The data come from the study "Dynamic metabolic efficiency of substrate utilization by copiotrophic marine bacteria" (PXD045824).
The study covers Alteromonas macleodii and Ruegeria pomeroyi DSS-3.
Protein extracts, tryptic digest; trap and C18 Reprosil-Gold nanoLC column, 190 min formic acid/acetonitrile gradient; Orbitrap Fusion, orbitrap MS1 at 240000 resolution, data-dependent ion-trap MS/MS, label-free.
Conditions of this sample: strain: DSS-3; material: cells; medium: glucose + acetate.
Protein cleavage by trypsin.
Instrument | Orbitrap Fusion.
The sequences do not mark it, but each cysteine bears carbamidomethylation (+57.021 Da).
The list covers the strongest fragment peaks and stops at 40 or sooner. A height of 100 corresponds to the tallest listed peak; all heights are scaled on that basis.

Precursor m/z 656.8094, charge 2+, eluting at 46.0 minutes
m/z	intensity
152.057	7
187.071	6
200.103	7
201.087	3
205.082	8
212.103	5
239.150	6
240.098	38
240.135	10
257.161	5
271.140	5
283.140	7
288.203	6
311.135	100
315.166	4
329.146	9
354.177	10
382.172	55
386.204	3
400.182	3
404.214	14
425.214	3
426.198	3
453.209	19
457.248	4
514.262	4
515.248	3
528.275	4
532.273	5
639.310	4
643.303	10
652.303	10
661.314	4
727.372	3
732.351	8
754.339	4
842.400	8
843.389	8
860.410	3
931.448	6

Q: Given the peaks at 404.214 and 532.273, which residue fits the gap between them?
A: Subtraction gives 128.059, which matches the residue mass of glutamine (Q) (128.059).

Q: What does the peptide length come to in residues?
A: The peptide is 13 residues long.

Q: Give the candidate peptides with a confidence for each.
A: (pyro)-QQAAAQAEQKADA [99%]

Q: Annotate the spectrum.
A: y2-H2O (187.071), internal QA (200.103), internal AE (201.087), y2 (205.082), a2 (212.103), b2 (240.098), internal QK (257.161), internal QAA (271.140), a3 (283.140), b3 (311.135), internal KAD (315.166), internal QAE (329.146), a4 (354.177), b4 (382.172), y4-H2O (386.204), internal AQAE (400.182), y4 (404.214), a5 (425.214), b5 (453.209), y5-H2O (514.262), y5-NH3 (515.248), y5 (532.273), y6-H2O (643.303), b7 (652.303), y6 (661.314), y7 (732.351), y8-H2O (842.400), y8-NH3 (843.389), y8 (860.410), y9 (931.448)